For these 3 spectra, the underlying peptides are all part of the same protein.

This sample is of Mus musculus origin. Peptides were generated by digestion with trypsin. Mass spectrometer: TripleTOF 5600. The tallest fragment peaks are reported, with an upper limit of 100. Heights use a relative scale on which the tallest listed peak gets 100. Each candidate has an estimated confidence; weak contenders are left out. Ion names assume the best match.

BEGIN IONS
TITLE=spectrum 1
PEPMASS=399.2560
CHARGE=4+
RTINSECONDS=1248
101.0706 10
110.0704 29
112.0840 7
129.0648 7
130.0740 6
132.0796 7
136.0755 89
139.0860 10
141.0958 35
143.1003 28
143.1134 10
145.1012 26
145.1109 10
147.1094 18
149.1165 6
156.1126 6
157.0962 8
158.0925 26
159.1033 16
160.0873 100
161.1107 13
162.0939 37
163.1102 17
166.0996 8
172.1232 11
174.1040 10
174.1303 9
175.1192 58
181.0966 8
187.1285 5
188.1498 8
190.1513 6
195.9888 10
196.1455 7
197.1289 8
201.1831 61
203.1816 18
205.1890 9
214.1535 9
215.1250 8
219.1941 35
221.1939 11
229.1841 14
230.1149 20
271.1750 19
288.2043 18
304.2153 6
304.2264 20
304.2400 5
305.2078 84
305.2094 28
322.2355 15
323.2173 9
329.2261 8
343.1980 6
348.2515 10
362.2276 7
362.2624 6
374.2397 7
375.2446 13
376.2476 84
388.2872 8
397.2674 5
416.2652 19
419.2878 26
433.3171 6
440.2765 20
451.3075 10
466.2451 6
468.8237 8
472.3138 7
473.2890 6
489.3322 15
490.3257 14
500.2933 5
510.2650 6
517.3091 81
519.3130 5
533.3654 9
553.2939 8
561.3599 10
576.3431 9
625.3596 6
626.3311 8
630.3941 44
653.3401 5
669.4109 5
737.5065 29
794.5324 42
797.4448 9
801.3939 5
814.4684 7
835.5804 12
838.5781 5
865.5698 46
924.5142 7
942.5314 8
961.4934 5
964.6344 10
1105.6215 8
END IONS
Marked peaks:
* 101.0706 = imm. Q
* 158.0925 = y1-17
* 175.1192 = y1
* 271.1750 = y2-17
* 288.2043 = y2
* 343.1980 = internal-ITQ
* 416.2652 = y3
* 517.3091 = y4
* 630.3941 = y5
* 737.5065 = b1
* 794.5324 = b2
* 865.5698 = b3
* 964.6344 = b4
Putative IDs:
1. [+304.2054]-K[+304.2054]GAVITQIR, probability 0.90

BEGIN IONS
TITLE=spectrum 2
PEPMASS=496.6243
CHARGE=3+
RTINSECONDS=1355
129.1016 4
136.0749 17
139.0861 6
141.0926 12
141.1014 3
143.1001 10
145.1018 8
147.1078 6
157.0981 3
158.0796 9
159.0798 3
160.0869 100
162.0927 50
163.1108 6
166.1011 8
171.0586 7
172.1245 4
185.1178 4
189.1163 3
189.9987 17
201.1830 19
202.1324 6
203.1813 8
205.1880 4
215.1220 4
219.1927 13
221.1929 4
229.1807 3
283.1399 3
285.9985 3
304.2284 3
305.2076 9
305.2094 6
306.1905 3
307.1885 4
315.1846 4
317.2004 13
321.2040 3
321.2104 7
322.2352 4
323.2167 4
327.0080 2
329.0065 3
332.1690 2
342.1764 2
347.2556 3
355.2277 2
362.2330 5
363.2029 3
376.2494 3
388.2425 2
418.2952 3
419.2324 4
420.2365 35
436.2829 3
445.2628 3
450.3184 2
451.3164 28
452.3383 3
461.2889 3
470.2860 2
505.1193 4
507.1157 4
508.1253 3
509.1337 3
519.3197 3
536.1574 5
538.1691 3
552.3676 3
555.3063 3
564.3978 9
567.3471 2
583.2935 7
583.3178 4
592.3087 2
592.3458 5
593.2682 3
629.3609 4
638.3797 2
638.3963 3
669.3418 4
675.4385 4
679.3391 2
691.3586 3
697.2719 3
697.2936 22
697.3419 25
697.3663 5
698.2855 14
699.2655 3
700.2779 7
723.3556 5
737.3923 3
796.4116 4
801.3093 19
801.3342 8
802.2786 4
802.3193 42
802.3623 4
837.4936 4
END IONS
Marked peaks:
* 136.0749 = imm. Y
* 305.2094 = cleaved tag
* 420.2365 = b1
* 451.3164 = y1
* 555.3063 = a2
* 564.3978 = y2
* 583.2935 = b2
* 669.3418 = a3
* 675.4385 = y3-17
* 679.3391 = b3-18
* 697.3419 = b3
* 796.4116 = b4
Putative IDs:
1. [+304.2054]-DYNVQIK[+304.2054], probability 0.99

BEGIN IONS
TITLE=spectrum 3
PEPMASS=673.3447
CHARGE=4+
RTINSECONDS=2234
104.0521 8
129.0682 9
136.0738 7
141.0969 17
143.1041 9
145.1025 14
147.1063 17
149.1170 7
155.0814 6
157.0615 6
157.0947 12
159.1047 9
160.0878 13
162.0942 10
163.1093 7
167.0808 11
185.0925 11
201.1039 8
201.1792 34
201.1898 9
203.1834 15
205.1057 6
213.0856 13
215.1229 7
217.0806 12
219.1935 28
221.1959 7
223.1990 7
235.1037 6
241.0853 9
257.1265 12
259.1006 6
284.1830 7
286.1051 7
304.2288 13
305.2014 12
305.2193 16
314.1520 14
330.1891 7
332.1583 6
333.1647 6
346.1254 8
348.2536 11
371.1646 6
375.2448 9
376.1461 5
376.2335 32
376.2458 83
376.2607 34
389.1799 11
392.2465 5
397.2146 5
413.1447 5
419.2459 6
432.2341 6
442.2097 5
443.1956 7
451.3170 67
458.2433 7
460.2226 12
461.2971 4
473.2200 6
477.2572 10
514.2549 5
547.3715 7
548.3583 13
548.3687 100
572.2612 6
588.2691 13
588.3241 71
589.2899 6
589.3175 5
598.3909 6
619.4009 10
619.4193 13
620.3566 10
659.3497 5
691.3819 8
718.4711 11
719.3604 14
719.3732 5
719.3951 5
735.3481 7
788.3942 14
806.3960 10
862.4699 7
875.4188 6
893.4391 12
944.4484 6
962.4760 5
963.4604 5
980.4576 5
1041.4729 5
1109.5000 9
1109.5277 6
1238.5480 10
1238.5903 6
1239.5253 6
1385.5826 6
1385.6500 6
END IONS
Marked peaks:
* 104.0521 = imm. M
* 332.1583 = internal-FPS
* 348.2536 = a1
* 376.2458 = b1
* 389.1799 = internal-PSFG
* 451.3170 = y1
* 548.3687 = y2
* 588.2691 = internal-PSFGAQ
* 588.3241 = b3
* 619.4009 = y3
* 718.4711 = y4
* 719.3732 = b4
* 788.3942 = b5-18
* 806.3960 = b5
* 875.4188 = b6-18
* 893.4391 = b6
* 980.4576 = b7
* 1109.5000 = b8
* 1109.5277 = y18^2
* 1238.5480 = b9
* 1385.5826 = b10
Putative IDs:
1. [+304.2054]-APDMSSSEEFPSFGAQVAPK[+304.2054], probability 0.99

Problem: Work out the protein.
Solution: Vigilin (Hdlbp, Q8VDJ3).

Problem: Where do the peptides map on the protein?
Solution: DYNVQIK (902-908), KGAVITQIR (1071-1079), APDMSSSEEFPSFGAQVAPK (1241-1260).

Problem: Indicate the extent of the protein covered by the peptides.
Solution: Residue count: 36 covered of 1268 total (3%).